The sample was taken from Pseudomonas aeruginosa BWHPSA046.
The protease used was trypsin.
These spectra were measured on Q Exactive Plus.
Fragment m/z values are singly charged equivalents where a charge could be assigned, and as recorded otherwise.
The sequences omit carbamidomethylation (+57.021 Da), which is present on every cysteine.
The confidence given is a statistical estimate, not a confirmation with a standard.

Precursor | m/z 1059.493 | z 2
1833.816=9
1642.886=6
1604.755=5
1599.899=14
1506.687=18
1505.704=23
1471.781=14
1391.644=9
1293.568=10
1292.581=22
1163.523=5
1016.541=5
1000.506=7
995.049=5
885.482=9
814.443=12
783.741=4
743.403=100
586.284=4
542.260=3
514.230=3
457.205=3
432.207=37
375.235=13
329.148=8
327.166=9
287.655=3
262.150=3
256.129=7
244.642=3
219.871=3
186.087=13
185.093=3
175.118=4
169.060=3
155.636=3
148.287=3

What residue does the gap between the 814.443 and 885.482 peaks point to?
The gap equals 71.039 and corresponds to alanine (A), which has a residue mass of 71.037.

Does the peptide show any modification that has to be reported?
Yes, this peptide has dioxidation on M11.

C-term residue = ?
R, arginine.

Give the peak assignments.
175.118 y1, 262.150 y2, 375.235 y3, 743.403 y7, 814.443 y8, 885.482 y9, 1000.506 y10, 1163.523 y11, 1292.581 y12, 1391.644 y13, 1505.704 y14, 1604.755 y15, 1833.816 y18, 186.087 b2, 514.230 b6, 169.060 b2-NH3, 329.148 int(DVN)

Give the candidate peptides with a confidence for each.
GQVGGDVNVEM[Dioxidation]DAAPGVDLSR
Certainty: good, 90%
Other contenders: none